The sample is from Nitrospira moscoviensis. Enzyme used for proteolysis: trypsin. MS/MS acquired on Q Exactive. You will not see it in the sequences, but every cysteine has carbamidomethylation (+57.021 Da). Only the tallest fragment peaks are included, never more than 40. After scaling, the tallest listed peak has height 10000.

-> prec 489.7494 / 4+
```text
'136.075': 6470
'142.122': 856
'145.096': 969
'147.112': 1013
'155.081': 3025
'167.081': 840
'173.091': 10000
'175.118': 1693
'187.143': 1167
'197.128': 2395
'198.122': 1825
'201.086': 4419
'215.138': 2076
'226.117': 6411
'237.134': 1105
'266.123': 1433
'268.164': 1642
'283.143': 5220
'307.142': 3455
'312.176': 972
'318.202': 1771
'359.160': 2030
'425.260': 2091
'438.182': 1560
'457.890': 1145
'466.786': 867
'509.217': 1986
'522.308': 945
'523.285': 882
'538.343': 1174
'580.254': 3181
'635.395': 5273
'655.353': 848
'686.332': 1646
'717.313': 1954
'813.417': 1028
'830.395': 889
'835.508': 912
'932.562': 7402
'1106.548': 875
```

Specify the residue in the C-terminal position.
Lysine, symbol K.

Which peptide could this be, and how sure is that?
AELTAVHQYLLHAAMCK [0.99]

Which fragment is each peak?
147.112 [y1], 307.142 [y2], 438.182 [y3], 509.217 [y4], 580.254 [y5], 717.313 [y6], 359.160 [y6++], 830.395 [y7], 1106.548 [y9], 686.332 [y11++], 457.890 [y11+++], 201.086 [b2], 173.091 [a2], 187.143 [int(LT-CO)], 197.128 [int(LT-H2O)], 215.138 [int(LT)], 237.134 [int(VH)], 266.123 [int(HQ)], 136.075 [imm. Y]

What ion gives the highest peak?
m/z 173.091, ion a2, the first 2 residues (AE), charge 1+, minus CO.

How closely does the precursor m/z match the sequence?
Compared with the calculated m/z (489.7512), the error amounts to -3.7 ppm.

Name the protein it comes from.
Bacterioferritin (bfrA, A0A0K2G9N6), residues 17 to 33.

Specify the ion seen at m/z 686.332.
The m/z 686.332 peak is y11++, meaning the last 11 residues (HQYLLHAAMCK), charge 2+.